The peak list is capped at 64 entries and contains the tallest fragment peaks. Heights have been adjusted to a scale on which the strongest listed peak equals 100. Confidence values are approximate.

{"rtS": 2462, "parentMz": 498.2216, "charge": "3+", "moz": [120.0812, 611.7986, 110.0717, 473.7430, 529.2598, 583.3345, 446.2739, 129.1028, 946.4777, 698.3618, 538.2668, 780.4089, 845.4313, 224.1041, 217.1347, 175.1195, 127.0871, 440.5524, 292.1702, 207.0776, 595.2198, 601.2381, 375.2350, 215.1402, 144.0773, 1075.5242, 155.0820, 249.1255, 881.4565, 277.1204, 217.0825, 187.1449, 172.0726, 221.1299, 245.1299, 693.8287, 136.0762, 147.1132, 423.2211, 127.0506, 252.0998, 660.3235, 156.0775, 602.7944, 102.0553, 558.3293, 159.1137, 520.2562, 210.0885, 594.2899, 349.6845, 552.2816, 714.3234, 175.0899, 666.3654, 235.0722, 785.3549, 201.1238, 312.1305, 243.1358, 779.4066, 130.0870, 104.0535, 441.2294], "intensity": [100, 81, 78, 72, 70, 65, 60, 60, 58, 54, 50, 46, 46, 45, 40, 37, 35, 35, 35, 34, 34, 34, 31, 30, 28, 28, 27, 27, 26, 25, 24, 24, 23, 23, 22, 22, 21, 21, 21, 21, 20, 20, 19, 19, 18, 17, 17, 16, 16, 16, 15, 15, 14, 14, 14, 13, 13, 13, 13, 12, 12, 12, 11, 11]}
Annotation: 110.0717 (imm(H)) | 129.1028 (y1-H2O) | 130.0870 (y1-NH3) | 136.0762 (imm(Y)) | 147.1132 (y1) | 595.2198 (y5) | 601.2381 (b5) | 714.3234 (b6) | 785.3549 (b7)
Match: HYDANIAIPSC(mmts)DK, probability 65%; alternatively another sequence or form, probability 35%
Neutral mass: 1491.643 Da

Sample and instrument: The analysed material came from Saccharomyces cerevisiae. Conditions of this sample: material: mitochondria; method: Orbitrap Exploris 480, DDA positive mode. Digestion of the proteins employed trypsin.